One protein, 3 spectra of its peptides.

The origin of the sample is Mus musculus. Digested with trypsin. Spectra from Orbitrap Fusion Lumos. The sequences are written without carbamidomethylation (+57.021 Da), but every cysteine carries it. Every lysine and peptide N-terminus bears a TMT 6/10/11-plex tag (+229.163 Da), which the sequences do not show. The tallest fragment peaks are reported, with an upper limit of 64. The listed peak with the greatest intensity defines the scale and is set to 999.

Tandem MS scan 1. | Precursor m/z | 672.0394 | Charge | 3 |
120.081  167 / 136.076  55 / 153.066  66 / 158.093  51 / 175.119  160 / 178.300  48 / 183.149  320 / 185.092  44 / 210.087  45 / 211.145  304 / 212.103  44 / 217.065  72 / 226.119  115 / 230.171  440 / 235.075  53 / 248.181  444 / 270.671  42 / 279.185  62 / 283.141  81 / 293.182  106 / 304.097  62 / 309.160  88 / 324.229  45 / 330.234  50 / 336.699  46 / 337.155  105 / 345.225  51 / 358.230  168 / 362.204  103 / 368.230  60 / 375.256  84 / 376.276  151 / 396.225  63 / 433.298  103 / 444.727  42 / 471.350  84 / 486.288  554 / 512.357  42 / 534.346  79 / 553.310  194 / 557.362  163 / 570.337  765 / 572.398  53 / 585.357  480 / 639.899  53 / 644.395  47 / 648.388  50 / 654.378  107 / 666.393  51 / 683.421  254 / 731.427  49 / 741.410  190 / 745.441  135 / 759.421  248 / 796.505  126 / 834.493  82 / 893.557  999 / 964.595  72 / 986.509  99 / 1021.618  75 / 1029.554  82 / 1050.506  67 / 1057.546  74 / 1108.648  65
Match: QQVSSM[Oxidation]SGAPLLPQGLR (high)
Explained peaks:
120.081  167 <n/a> / 136.076  55 <n/a> / 153.066  66 <n/a> / 158.093  51 <y1-NH3> / 175.119  160 <y1> / 178.300  48 <n/a> / 183.149  320 <internal PL-CO> / 185.092  44 <n/a> / 210.087  45 <n/a> / 211.145  304 <internal PL> / 212.103  44 <n/a> / 217.065  72 <internal SM[Oxidation]-H2O> / 226.119  115 <internal PQ> / 230.171  440 <whole tag> / 235.075  53 <internal SM[Oxidation]> / 248.181  444 <n/a> / 270.671  42 <n/a> / 279.185  62 <n/a> / 283.141  81 <internal PQG> / 293.182  106 <n/a> / 304.097  62 <n/a> / 309.160  88 <n/a> / 324.229  45 <internal PLL> / 330.234  50 <a1> / 336.699  46 <n/a> / 337.155  105 <n/a> / 345.225  51 <y3> / 358.230  168 <b1> / 362.204  103 <n/a> / 368.230  60 <n/a> / 375.256  84 <n/a> / 376.276  151 <n/a> / 396.225  63 <internal LPQG> / 433.298  103 <n/a> / 444.727  42 <n/a> / 471.350  84 <n/a> / 486.288  554 <b2> / 512.357  42 <n/a> / 534.346  79 <n/a> / 553.310  194 <y5-NH3> / 557.362  163 <a3> / 570.337  765 <y5> / 572.398  53 <n/a> / 585.357  480 <b3> / 639.899  53 <n/a> / 644.395  47 <n/a> / 648.388  50 <n/a> / 654.378  107 <b4-H2O> / 666.393  51 <y6-NH3> / 683.421  254 <y6> / 731.427  49 <a5> / 741.410  190 <b5-H2O> / 745.441  135 <n/a> / 759.421  248 <b5> / 796.505  126 <y7> / 834.493  82 <n/a> / 893.557  999 <y8> / 964.595  72 <y9> / 986.509  99 <b8-CH4SO> / 1021.618  75 <y10> / 1029.554  82 <n/a> / 1050.506  67 <b8> / 1057.546  74 <b9-CH4SO> / 1108.648  65 <y11>

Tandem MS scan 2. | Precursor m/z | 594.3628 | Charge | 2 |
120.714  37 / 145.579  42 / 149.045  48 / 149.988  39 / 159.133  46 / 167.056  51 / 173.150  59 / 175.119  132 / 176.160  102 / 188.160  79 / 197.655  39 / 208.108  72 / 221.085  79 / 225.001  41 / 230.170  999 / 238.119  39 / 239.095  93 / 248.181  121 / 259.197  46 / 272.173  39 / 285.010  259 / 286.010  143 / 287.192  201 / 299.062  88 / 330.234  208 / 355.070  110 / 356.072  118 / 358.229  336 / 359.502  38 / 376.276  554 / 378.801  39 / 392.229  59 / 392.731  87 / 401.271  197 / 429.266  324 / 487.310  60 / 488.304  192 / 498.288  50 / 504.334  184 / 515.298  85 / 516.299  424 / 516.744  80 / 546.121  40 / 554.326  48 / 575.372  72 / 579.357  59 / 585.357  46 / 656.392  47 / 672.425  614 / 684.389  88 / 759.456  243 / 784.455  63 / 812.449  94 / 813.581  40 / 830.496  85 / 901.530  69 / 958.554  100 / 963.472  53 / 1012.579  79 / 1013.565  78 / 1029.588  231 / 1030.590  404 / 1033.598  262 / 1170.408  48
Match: GAASPAQK (high)
Explained peaks:
120.714  37 <n/a> / 145.579  42 <n/a> / 149.045  48 <n/a> / 149.988  39 <n/a> / 159.133  46 <n/a> / 167.056  51 <n/a> / 173.150  59 <n/a> / 175.119  132 <n/a> / 176.160  102 <n/a> / 188.160  79 <n/a> / 197.655  39 <n/a> / 208.108  72 <n/a> / 221.085  79 <n/a> / 225.001  41 <n/a> / 230.170  999 <whole tag> / 238.119  39 <n/a> / 239.095  93 <n/a> / 248.181  121 <n/a> / 259.197  46 <a1> / 272.173  39 <n/a> / 285.010  259 <n/a> / 286.010  143 <n/a> / 287.192  201 <b1> / 299.062  88 <n/a> / 330.234  208 <a2> / 355.070  110 <n/a> / 356.072  118 <n/a> / 358.229  336 <b2> / 359.502  38 <n/a> / 376.276  554 <y1> / 378.801  39 <n/a> / 392.229  59 <n/a> / 392.731  87 <n/a> / 401.271  197 <a3> / 429.266  324 <b3> / 487.310  60 <y2-NH3> / 488.304  192 <a4> / 498.288  50 <b4-H2O> / 504.334  184 <y2> / 515.298  85 <n/a> / 516.299  424 <b4> / 516.744  80 <n/a> / 546.121  40 <n/a> / 554.326  48 <n/a> / 575.372  72 <y3> / 579.357  59 <n/a> / 585.357  46 <parent-H2O++> / 656.392  47 <a6> / 672.425  614 <y4> / 684.389  88 <b6> / 759.456  243 <y5> / 784.455  63 <a7> / 812.449  94 <b7> / 813.581  40 <n/a> / 830.496  85 <y6> / 901.530  69 <y7> / 958.554  100 <n/a> / 963.472  53 <n/a> / 1012.579  79 <n/a> / 1013.565  78 <n/a> / 1029.588  231 <n/a> / 1030.590  404 <n/a> / 1033.598  262 <n/a> / 1170.408  48 <n/a>

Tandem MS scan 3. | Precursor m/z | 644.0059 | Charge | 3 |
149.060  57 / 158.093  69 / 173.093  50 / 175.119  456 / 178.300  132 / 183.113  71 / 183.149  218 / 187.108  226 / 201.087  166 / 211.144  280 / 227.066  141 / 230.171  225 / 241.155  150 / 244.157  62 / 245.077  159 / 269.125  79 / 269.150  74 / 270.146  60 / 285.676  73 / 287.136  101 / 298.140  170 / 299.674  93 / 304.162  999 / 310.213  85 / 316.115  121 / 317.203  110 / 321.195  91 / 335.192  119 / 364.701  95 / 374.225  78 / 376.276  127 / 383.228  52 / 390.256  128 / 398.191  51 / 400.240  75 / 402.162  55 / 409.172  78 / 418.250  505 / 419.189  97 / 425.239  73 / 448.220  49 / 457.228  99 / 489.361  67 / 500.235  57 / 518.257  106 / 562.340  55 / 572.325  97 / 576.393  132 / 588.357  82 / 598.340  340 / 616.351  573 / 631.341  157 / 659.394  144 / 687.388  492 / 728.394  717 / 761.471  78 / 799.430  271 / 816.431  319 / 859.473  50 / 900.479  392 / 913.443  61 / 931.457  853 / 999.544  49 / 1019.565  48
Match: STPTAEDVTAPLVDER (high)
Explained peaks:
149.060  57 <n/a> / 158.093  69 <y1-NH3> / 173.093  50 <internal TA> / 175.119  456 <y1> / 178.300  132 <n/a> / 183.113  71 <n/a> / 183.149  218 <internal PL-CO> / 187.108  226 <n/a> / 201.087  166 <internal AE> / 211.144  280 <internal PL> / 227.066  141 <internal ED-H2O> / 230.171  225 <whole tag> / 241.155  150 <n/a> / 244.157  62 <n/a> / 245.077  159 <internal ED> / 269.125  79 <n/a> / 269.150  74 <n/a> / 270.146  60 <internal PTA> / 285.676  73 <n/a> / 287.136  101 <y2-NH3> / 298.140  170 <n/a> / 299.674  93 <n/a> / 304.162  999 <y2> / 310.213  85 <internal PLV> / 316.115  121 <internal AED> / 317.203  110 <b1> / 321.195  91 <n/a> / 335.192  119 <n/a> / 364.701  95 <y6++> / 374.225  78 <n/a> / 376.276  127 <n/a> / 383.228  52 <internal TAPL> / 390.256  128 <a2> / 398.191  51 <n/a> / 400.240  75 <b2-H2O> / 402.162  55 <y3-NH3> / 409.172  78 <n/a> / 418.250  505 <b2> / 419.189  97 <y3> / 425.239  73 <internal PLVD> / 448.220  49 <n/a> / 457.228  99 <internal LVDE> / 489.361  67 <n/a> / 500.235  57 <n/a> / 518.257  106 <y4> / 562.340  55 <n/a> / 572.325  97 <n/a> / 576.393  132 <n/a> / 588.357  82 <a4> / 598.340  340 <b4-H2O> / 616.351  573 <b4> / 631.341  157 <y5> / 659.394  144 <a5> / 687.388  492 <b5> / 728.394  717 <y6> / 761.471  78 <n/a> / 799.430  271 <y7> / 816.431  319 <b6> / 859.473  50 <n/a> / 900.479  392 <y8> / 913.443  61 <b7-H2O> / 931.457  853 <b7> / 999.544  49 <y9> / 1019.565  48 <n/a>

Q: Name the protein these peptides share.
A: Microtubule-associated protein tau (Mapt, P10637).

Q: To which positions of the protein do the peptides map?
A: STPTAEDVTAPLVDER (57-72), QQVSSMSGAPLLPQGLR (131-147), GAASPAQK (448-455).

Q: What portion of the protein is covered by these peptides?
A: 41/733 residues (6%).